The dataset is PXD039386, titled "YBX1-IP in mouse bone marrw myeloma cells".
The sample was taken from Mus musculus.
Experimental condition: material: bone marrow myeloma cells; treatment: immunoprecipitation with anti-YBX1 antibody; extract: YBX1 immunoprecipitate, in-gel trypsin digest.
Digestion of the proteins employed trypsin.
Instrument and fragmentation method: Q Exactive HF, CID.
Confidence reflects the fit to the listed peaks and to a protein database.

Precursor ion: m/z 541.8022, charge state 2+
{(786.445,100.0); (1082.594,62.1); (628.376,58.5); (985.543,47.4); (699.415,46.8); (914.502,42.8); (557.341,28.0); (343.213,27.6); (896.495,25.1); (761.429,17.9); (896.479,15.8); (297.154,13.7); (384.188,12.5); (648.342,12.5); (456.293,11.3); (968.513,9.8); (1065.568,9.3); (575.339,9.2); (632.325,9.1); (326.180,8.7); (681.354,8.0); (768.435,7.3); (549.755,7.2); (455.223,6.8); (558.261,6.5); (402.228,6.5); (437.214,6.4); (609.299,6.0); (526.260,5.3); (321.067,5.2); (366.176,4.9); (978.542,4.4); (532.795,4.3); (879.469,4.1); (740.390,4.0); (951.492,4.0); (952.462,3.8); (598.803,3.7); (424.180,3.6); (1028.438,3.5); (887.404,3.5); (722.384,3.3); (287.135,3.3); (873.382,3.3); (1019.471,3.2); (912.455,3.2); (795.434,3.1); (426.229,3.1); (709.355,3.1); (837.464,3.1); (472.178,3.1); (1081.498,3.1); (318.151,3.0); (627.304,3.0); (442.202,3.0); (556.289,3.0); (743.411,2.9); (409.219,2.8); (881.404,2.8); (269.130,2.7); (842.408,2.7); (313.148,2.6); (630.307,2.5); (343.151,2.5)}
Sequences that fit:
* PAQSAATLPAR, probability 99%
Modifications: none | Chemical formula: C46H79N15O15 | Calculated monoisotopic mass: 1081.5880 Da | Error: +1.7 ppm | Matched intensity: 74% | Cleavages seen: 8 of 10 | Source protein: Spectrin beta chain, non-erythrocytic 1 (Sptbn1, Q62261) | Observed mass: 1081.590 Da | Peptide ends: one end was not made by the enzyme
Peak identities: y8 (786.445), parent (1082.594), y6 (628.376), y10 (985.543), y7 (699.415), y9 (914.502), y5 (557.341), y3 (343.213), y9-H2O (896.495), b3 (297.154), b4 (384.188), y4 (456.293), y10-NH3 (968.513), y3-NH3 (326.180), y8-H2O (768.435), b5 (455.223), b5-H2O (437.214), b7-H2O (609.299), b6 (526.260), b4-H2O (366.176), parent-H2O++ (532.795), b8 (740.390), b8-H2O (722.384), int AQS (287.135), b7 (627.304)